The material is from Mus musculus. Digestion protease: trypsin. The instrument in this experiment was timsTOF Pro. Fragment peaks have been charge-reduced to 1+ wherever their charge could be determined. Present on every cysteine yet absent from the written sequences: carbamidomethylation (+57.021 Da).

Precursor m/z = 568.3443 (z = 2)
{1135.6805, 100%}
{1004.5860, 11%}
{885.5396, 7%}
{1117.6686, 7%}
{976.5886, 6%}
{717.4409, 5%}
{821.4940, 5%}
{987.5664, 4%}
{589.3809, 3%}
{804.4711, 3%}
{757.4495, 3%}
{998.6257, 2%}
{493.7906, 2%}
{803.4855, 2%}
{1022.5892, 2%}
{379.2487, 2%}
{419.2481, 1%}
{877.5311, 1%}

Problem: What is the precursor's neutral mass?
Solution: That works out to 1134.674 Da: (m/z − 1.00728) × 2.

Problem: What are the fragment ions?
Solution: 419.25: y(3), 757.45: y(6), 885.54: y(7), 998.63: y(8), 379.25: b(3), 589.38: b(5), 717.44: b(6), 804.47: b(7), 1004.59: b(8), 987.57: b(8)-NH3, 493.79: b(8)-H2O²⁺, 976.59: a(8), 1135.68: precursor

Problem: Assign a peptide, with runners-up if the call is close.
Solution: HLKPLQSK(lac)L
Reliability: good, 90%

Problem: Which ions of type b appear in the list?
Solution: b3, b5, b6, b7 and b8.

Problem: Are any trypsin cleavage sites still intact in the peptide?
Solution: The peptide contains none.